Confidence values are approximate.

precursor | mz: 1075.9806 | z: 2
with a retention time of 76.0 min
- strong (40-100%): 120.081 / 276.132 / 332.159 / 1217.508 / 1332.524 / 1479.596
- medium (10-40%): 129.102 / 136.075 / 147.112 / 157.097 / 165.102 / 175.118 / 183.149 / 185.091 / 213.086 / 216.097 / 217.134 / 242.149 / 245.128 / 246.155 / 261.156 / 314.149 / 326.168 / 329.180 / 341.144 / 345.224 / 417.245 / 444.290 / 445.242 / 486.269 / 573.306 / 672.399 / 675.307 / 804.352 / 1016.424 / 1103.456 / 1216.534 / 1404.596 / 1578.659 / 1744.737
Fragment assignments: y(1)+ +R = 175.118 | y(5)+ = 675.307 | y(6)+ +E = 804.352 | y(8)+ +PD = 1016.424 | y(9)+ +S = 1103.456 | y(10)+ +N = 1217.508 | y(11)+ +N(+0.98) = 1332.524 | y(12)+ +F = 1479.596 | y(13)+ +V = 1578.659 | b(2)+ +SP = 185.091 | b(3)+ +F = 332.159 | b(4)+ +L = 445.242 | b(5)+ +Q = 573.306 | b(3)-H2O+ = 314.149 | a(2)+ = 157.097 | a(4)+ = 417.245 | int(PD) = 213.086 | int(PF-CO) = 217.134 | int(LQ) = 242.149 | int(PF) = 245.128 | int(PFLQ) = 486.269 | imm F = 120.081 | imm Y = 136.075
Possible sequences:
#1 SPFLQVFN(+0.98)NSPDESSYYR - 98%
Chemical formula: C97H135N23O33
Matched intensity: 69%
Cleavages seen: 12 of 17
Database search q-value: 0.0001
Neutral mass: 2149.947 Da
Order taken from the database: S1-P2, P11-D12, S14-Y17

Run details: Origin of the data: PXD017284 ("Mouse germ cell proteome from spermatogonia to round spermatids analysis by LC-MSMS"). Species of origin: Mus musculus. Experimental condition: material: male germ cells; fraction: fraction 2. For digestion, trypsin was used. Mass spectrometer Q Exactive HF, fragmentation HCD.